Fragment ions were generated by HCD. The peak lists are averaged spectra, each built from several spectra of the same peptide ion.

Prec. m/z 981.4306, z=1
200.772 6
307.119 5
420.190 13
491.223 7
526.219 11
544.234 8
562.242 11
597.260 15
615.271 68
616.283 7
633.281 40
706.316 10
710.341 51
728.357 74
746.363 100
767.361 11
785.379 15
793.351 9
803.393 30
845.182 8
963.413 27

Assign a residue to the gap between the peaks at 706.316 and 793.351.
Measured gap 87.035 versus residue mass 87.032: a match to serine (S).

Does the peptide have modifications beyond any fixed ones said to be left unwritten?
Yes, the peptide carries carbamidomethylation on C11.

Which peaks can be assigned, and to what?
y4	420.190
y8	706.316
y9	793.351
b7	562.242
b8	633.281
b9	746.363
b10	803.393
b7-H2O	544.234
b8-H2O	615.271
b9-H2O	728.357
b10-H2O	785.379
prec-H2O	963.413
b8-H2O isotope	616.283

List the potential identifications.
STSGGTAALGC(cam)
Probability: 0.99

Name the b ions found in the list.
b7, b8, b9 and b10.

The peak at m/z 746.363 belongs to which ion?
The ion b9 gives the peak at m/z 746.363; it corresponds to the first 9 residues (STSGGTAAL), charge 1+.